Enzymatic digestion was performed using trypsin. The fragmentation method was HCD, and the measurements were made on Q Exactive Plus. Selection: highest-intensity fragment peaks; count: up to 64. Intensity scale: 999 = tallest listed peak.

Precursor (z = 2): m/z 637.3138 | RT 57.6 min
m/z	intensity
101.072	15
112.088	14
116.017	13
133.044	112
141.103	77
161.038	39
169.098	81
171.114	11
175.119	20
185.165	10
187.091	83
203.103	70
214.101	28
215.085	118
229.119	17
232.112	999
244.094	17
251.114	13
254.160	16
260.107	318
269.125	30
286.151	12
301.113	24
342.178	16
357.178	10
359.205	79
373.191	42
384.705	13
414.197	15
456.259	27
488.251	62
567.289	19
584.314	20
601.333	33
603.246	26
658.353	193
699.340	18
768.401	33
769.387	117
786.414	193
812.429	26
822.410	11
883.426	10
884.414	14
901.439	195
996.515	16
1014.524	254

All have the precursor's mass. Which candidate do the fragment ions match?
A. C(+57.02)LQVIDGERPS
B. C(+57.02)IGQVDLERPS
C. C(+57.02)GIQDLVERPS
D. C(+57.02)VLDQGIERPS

Option D. Matched b and y ion counts: 3 for A, 4 for B, 3 for C and 10 for D.

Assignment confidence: 0.99
Assignments:
y2 203.103
y3 359.205
y4 488.251
y5 601.333
y6 658.353
y7 786.414
y8 901.439
y9 1014.524
b2 260.107
b3 373.191
y3-NH3 342.178
y7-H2O 768.401
y7-NH3 769.387
y7-H2O++ 384.705
y8-H2O 883.426
y8-NH3 884.414
y9-H2O 996.515
a1 133.044
a2 232.112
internal-GI 171.114
internal-LD 229.119
internal-DQ 244.094
internal-RP 254.160
internal-ER 286.151
internal-DQG 301.113
internal-LDQ 357.178
internal-LDQG 414.197
internal-GIER 456.259
Imm-Q 101.072
Imm-R-NH3 112.088